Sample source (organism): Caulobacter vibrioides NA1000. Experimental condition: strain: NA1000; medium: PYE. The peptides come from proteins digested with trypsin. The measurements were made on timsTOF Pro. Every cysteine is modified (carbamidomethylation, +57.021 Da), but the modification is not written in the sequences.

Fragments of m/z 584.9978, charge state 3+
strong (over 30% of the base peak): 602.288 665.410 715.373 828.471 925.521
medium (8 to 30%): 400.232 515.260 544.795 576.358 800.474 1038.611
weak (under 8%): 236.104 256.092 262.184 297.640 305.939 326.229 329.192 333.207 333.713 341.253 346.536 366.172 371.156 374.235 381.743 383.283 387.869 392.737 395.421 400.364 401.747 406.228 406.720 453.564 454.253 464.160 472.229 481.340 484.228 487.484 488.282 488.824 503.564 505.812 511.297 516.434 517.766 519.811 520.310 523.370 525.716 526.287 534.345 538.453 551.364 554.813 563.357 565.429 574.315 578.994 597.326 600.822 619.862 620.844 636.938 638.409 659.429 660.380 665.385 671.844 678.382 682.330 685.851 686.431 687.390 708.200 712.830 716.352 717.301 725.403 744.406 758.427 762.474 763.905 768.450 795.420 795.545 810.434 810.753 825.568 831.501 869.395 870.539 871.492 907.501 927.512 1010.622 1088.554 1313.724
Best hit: LIRPANYPILSDAPGR [confident, 99%]
Modifications: none | Molecular formula: C79H129N23O22 | Calculated mass: 1751.9683 Da | Precursor error: +1.9 ppm | Intensity explained: 78% | Cleavages seen: 11 of 15 | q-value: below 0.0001 | From protein: Metallophosphatase domain protein (CCNA_03353, A0A0H3CEN8) | Location: 89-104 | Taxon: Caulobacter vibrioides
Fragment matches:
828.47  b7
602.29  y6
715.37  y7
925.52  b8
665.41  b6
400.23  y4
515.26  y5
800.47  a7
1038.61  b9
576.36  b10++
544.80  y10++
329.19  y3
454.25  b8-H2O++
810.43  y8-H2O
619.86  b11++
685.85  y13++
333.21  b6++
578.99  p-H2O+++
383.28  b3
511.30  b9-NH3++
406.23  b7-NH3++
597.33  PILSDA internal
371.16  SDAP internal
519.81  b9++
534.35  b5-NH3
551.36  b5
763.91  y14++
526.29  PILSD internal
1088.55  y10
907.50  b8-H2O
523.37  a5